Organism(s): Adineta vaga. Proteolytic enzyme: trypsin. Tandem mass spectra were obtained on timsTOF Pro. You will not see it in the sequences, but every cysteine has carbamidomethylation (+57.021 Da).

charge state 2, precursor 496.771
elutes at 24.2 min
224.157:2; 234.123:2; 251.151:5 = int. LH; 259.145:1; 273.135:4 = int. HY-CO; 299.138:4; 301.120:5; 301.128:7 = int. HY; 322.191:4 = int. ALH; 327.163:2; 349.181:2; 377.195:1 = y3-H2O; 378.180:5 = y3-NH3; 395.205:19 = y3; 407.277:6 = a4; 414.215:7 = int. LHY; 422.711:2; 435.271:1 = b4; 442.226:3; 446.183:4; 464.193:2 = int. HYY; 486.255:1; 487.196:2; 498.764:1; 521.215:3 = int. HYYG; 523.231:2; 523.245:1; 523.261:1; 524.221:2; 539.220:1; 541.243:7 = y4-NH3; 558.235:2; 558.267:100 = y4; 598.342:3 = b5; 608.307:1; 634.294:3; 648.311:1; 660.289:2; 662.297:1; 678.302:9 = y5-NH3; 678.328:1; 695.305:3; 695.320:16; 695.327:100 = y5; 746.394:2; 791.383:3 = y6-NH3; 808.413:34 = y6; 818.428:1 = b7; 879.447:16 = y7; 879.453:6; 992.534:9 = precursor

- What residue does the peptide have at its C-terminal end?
  Arginine, symbol R.

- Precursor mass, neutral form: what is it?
  Taking the proton mass 1.00728 off the m/z and then multiplying by 2 gives 991.527 Da.

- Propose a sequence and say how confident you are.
  LALHYYGR
Certainty: very strong

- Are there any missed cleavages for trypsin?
  Missed cleavages: none.

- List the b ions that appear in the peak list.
  b4, b5 and b7.

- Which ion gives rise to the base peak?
  The ion at m/z 695.327 is y5, corresponding to the last 5 residues (HYYGR), charge 1+.